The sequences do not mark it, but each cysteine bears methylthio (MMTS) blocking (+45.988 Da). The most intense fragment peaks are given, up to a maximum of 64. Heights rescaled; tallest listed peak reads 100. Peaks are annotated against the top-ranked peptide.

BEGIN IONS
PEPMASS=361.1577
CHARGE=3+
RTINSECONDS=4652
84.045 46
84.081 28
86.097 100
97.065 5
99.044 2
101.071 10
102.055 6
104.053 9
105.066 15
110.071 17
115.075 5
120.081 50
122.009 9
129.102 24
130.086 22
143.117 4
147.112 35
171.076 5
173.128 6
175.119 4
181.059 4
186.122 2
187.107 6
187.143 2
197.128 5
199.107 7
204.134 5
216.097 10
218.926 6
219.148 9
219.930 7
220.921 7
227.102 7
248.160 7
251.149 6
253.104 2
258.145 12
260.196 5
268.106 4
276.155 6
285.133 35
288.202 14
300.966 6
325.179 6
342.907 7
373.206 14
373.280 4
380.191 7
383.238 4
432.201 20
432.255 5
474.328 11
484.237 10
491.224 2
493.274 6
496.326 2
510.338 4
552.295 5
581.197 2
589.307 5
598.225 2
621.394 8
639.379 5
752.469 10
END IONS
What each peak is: E-H2O immonium = 84.045; K-NH3 immonium = 84.081; Q immonium = 101.071; E immonium = 102.055; H immonium = 110.071; F immonium = 120.081; y1-H2O = 129.102; y1-NH3 = 130.086; y1 = 147.112; y3^2+ = 187.107; y2-H2O = 258.145; y2 = 276.155; b2 = 285.133; y3 = 373.206; b3 = 432.201; y4-NH3 = 484.237; b4 = 581.197
Peptide candidates:
1. FHFCQPEK, confident
Chemical formula: C49H68N12O12S2
Monoisotopic mass: 1080.4521 Da
Bonds covered: 6 of 7
Protein: Transmembrane 9 superfamily member 1 (EMP70, P32802)
Residues: 80-87
Organism: Saccharomyces cerevisiae
Looks chimeric with: ISQLEHILK (3+), giving y2 = 260.196; y3 = 373.280; y4 = 510.338; y5 = 639.379; y6 = 752.469

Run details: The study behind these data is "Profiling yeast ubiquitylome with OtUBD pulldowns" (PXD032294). The sample under study is from Saccharomyces cerevisiae. Proteolysis: trypsin. The experiment used Q Exactive as its mass spectrometer.